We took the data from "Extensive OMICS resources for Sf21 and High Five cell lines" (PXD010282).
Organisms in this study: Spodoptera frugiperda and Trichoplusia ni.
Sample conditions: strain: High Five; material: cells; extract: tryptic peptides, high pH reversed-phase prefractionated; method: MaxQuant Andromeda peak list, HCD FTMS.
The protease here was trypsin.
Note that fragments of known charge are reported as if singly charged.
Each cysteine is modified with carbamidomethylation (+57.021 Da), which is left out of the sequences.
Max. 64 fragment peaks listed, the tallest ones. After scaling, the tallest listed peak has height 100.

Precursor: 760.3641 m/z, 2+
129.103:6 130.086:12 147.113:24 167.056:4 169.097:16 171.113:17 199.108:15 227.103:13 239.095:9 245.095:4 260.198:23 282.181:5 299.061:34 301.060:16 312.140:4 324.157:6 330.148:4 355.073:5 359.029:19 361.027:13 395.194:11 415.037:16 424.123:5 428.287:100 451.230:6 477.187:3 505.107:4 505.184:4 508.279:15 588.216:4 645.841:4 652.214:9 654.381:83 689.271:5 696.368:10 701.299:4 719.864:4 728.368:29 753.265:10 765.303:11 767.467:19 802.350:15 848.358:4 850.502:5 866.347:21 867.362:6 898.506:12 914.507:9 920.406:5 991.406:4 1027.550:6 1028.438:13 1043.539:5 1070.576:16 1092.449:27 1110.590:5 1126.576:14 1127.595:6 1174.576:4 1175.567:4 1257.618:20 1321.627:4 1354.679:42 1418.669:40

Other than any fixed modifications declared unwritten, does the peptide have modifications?
Yes, it bears oxidation on M4 and oxidation on M6.

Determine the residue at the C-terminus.
The residue is lysine (K).

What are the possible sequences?
TPMM[Oxidation]EM[Oxidation]LPEPAIK
Match confidence: fairly high
Other candidates: none close

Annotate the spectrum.
m/z 428.287: y4+
m/z 654.381: y6+
m/z 1354.679: y12-CH4SO+
m/z 1418.669: y12+
m/z 728.368: precursor-CH4SO++
m/z 1092.449: b9+
m/z 147.113: y1+
m/z 260.198: y2+
m/z 866.347: b7+
m/z 1257.618: y11-CH4SO+
m/z 767.467: y7+
m/z 171.113: a2+
m/z 169.097: int PA
m/z 802.350: b7-CH4SO+
m/z 508.279: int PEPAI
m/z 199.108: b2+
m/z 1126.576: y10-CH4SO+
m/z 1028.438: b9-CH4SO+
m/z 227.103: int PE
m/z 130.086: y1-NH3+
m/z 395.194: int PEPA
m/z 765.303: int PMM[Oxidation]EM[Oxidation]L
m/z 753.265: b6+
m/z 652.214: int PMM[Oxidation]EM[Oxidation]
m/z 914.507: y8+
m/z 129.103: y1-H2O+
m/z 324.157: int PEP
m/z 282.181: int PAI
m/z 850.502: y8-CH4SO+
m/z 1043.539: y9+
m/z 424.123: int M[Oxidation]EM[Oxidation]
m/z 1321.627: y11+
m/z 588.216: b5-H2O+
m/z 330.148: b3+
m/z 312.140: b3-H2O+
m/z 477.187: b4+

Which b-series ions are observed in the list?
b2, b3, b4, b6, b7 and b9.

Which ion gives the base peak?
Peak m/z 428.287 -> y4+: the last 4 residues (PAIK), charge 1+.

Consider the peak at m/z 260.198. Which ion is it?
m/z 260.198, ion y2+, the last 2 residues (IK), charge 1+.